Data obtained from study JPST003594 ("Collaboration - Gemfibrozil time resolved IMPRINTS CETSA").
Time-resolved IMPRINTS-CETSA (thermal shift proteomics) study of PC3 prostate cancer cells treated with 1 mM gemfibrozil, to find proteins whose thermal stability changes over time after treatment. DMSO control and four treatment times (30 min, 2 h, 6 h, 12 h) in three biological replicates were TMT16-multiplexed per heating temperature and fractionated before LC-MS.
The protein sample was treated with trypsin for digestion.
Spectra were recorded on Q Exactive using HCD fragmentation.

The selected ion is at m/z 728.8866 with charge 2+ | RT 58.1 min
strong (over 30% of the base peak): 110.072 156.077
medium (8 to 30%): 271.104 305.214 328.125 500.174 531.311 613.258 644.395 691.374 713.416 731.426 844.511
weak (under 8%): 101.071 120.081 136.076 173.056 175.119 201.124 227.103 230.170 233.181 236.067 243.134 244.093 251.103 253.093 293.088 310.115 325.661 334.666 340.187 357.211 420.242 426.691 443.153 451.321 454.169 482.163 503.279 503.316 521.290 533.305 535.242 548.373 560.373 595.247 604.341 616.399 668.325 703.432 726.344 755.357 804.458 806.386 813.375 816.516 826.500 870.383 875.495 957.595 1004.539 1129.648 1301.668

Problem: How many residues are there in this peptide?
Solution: It has 11 residues.

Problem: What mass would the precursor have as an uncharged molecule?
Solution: Computed: 1455.759 Da. Method: (m/z − 1.00728) × 2.

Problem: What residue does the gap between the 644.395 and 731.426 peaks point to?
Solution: The distance between the peaks is 87.031, which fits the residue mass of serine (S), 87.032.

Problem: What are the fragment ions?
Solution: 110.072 is imm(H), 156.077 is y_1, 173.056 is internal GD, 201.124 is internal LS, 243.134 is internal EL, 253.093 is y_2-H2O, 271.104 is y_2, 305.214 is cleaved tag, 310.115 is y_3-H2O, 328.125 is y_3, 443.153 is y_4, 482.163 is y_5-H2O, 500.174 is y_5, 503.316 is a_2, 531.311 is b_2, 595.247 is y_6-H2O, 613.258 is y_6, 616.399 is a_3, 644.395 is b_3, 703.432 is a_4, 713.416 is b_4-H2O, 726.344 is y_7, 731.426 is b_4, 813.375 is y_8, 816.516 is a_5, 826.500 is b_5-H2O, 844.511 is b_5, 957.595 is b_6, 1129.648 is b_8

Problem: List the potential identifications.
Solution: (tmtpro)-PELSLLGDGDH (99%)

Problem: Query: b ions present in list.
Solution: b2, b3, b4, b5, b6 and b8.

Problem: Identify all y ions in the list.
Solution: y1, y2, y3, y4, y5, y6, y7 and y8.